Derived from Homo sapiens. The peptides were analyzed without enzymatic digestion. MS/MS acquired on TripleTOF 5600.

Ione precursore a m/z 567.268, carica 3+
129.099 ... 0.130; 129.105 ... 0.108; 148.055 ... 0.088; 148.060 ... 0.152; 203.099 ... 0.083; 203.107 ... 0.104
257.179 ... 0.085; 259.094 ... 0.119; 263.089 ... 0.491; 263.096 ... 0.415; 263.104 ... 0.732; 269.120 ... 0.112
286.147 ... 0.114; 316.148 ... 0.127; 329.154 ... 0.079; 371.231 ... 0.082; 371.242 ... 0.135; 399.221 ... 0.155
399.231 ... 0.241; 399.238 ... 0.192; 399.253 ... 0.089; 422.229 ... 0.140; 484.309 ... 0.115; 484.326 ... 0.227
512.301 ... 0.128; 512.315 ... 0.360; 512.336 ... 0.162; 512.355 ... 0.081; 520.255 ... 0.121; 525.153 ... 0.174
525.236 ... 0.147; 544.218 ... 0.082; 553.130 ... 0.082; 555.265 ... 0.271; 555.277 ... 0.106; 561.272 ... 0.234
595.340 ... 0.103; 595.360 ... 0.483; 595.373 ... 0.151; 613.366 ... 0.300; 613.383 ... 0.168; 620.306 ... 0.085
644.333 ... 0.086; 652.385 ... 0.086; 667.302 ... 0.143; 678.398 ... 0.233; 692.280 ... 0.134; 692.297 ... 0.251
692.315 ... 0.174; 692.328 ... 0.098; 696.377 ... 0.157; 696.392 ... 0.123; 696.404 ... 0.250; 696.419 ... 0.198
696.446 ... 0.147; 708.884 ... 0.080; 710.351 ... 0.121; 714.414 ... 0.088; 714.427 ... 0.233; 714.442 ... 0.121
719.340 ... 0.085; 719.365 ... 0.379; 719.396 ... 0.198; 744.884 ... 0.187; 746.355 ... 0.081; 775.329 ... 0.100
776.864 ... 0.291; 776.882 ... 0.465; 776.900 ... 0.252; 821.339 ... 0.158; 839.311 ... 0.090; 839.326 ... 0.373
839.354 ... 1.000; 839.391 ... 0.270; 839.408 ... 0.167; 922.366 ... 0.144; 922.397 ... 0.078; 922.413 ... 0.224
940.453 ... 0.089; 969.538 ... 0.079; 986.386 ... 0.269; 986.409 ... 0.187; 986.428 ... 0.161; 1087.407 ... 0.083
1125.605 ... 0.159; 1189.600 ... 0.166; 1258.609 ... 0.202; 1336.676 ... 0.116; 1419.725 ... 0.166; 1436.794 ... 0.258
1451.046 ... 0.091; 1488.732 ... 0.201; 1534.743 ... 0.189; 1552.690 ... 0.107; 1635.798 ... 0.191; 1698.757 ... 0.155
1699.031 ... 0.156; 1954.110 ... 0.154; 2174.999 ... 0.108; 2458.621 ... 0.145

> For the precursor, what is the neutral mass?
With 1.00728 as the proton mass, (m/z − 1.00728) × 3 = 1698.782 Da.

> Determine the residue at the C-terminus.
E, that is, glutamate.

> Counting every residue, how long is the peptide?
14 residues in total.

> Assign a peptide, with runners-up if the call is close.
RELLTTM(+15.99)GDRFTDE
Conf.: near certain

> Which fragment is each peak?
148.060 = y1+, 263.089 = y2+, 667.302 = y5+, 839.354 = y7+, 986.386 = y8+, 1087.407 = y9+, 544.218 = y9++, 286.147 = b2+, 399.238 = b3+, 512.315 = b4+, 613.366 = b5+, 714.414 = b6+, 1189.600 = b10+, 1336.676 = b11+, 719.365 = b12++, 1552.690 = b13+, 776.882 = b13++, 821.339 = y7-H2O+, 922.397 = y8-CH4SO+, 269.120 = b2-NH3+, 595.360 = b5-H2O+, 696.404 = b6-H2O+, 422.229 = b7-H2O++, 1125.605 = b10-CH4SO+, 1419.725 = b12-H2O+, 710.351 = b12-H2O++, 1488.732 = b13-CH4SO+, 1534.743 = b13-H2O+, 371.242 = a3+, 484.326 = a4+, 561.272 = parent-H2O+++, 329.154 = int(GDR), 520.255 = int(DRFT)

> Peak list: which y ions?
y1, y2, y5, y7, y8 and y9.

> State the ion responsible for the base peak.
m/z 839.354: y7+, the last 7 residues (GDRFTDE), charge 1+.